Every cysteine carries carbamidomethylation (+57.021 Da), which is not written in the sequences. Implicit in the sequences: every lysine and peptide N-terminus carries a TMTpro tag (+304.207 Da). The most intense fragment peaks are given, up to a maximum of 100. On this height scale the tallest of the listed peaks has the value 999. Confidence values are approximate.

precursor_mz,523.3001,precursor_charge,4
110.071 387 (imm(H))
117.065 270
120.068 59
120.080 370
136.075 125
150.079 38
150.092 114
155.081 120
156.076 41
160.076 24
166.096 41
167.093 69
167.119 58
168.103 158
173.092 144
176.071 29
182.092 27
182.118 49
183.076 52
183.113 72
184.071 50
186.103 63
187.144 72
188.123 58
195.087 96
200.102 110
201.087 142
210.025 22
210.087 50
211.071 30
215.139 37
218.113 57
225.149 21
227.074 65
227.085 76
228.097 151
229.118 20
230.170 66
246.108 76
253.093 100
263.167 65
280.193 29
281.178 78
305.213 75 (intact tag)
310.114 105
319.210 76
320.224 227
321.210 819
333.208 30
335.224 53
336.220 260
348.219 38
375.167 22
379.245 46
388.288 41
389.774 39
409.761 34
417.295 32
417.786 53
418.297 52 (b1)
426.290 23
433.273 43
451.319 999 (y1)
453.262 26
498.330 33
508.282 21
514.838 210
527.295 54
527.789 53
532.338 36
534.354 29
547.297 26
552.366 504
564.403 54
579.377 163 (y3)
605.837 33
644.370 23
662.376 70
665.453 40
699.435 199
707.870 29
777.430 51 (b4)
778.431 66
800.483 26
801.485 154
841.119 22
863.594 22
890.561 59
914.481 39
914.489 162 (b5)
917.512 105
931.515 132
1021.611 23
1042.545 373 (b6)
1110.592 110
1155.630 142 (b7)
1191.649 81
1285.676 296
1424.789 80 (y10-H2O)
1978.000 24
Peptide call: LTEEHQIEQVGAK
Posterior probability: 0.99
Mods: only the fixed ones | Elemental formula: C79[13C]14H154N20[15N]4O29 | Monoisotopic mass: 2089.1665 Da | Mass error: +2.3 ppm | Matched intensity: 24%

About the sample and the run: The proteins had been digested by trypsin. Acquired on Orbitrap Exploris 480. The software merged each recognised isotope cluster into one peak at charge 1.